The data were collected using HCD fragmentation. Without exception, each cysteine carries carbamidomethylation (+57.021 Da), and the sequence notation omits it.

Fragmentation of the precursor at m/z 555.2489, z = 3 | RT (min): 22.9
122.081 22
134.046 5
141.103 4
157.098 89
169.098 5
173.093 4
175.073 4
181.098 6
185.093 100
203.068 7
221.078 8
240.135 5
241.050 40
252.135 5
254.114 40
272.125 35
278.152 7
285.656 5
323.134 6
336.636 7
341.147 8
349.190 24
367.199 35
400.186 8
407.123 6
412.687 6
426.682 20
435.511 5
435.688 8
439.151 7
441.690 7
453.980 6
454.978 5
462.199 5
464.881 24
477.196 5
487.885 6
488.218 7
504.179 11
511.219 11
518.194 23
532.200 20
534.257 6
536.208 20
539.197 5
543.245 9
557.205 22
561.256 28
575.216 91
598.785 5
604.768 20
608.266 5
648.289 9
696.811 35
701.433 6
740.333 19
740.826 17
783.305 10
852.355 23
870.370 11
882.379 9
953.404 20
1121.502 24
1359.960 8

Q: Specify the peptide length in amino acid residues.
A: Residues: 17.

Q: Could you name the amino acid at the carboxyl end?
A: Aspartate, written D.

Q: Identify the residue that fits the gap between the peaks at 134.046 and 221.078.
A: Peak-to-peak difference 87.032; matches serine (S), residue mass 87.032.

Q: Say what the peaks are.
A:
134.046: y1 +D
221.078: y2 +S
532.200: y5 +HSS
783.305: y7 +NH
882.379: y8 +V
441.690: y8++
953.404: y9 +A
1121.502: y11 +PA
561.256: y11++
604.768: y12++ +S
648.289: y13++ +S
696.811: y14++ +P
464.881: y14+++
740.333: y15++ +S
185.093: b2 +SP
272.125: b3 +S
543.245: b6 +PSS
203.068: y2-H2O
254.114: b3-H2O
157.098: a2
141.103: int PA-CO
169.098: int PA
175.073: int SS
240.135: int PAA

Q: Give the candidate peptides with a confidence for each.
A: SPSPSSPAAVNHHSSSD
Estimated confidence: confident, 99%